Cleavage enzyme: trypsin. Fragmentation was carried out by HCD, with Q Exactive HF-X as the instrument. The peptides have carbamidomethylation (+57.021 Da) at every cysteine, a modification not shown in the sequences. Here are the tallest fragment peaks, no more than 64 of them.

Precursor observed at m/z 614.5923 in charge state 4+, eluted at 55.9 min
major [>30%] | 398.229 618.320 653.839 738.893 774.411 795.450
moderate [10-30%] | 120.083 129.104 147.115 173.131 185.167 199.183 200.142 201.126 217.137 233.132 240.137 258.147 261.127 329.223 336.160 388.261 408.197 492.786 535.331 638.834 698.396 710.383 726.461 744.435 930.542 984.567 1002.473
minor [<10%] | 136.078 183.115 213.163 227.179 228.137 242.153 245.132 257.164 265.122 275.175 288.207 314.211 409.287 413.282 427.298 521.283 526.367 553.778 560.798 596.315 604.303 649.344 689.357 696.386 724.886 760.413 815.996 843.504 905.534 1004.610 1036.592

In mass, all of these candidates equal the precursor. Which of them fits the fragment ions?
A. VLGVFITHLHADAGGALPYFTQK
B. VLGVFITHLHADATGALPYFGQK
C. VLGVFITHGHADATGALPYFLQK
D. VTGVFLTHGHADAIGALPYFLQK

D, VTGVFLTHGHADAIGALPYFLQK.

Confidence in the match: confident
Peak labels: 147.12 y1; 275.18 y2; 388.26 y3; 535.33 y4; 698.40 y5; 795.45 y6; 398.23 y6++; 1036.59 y9; 201.13 b2; 258.15 b3; 618.32 b12++; 653.84 b13++; 710.38 b14++; 738.89 b15++; 774.41 b16++; 129.10 y1-H2O; 257.16 y2-H2O; 183.12 b2-H2O; 240.14 b3-H2O; 173.13 a2; 233.13 internal-PY-CO; 242.15 internal-LQ; 261.13 internal-PY; 408.20 internal-PYF; 521.28 internal-LPYF; 649.34 internal-PYFLQ; 120.08 immonium F; 136.08 immonium Y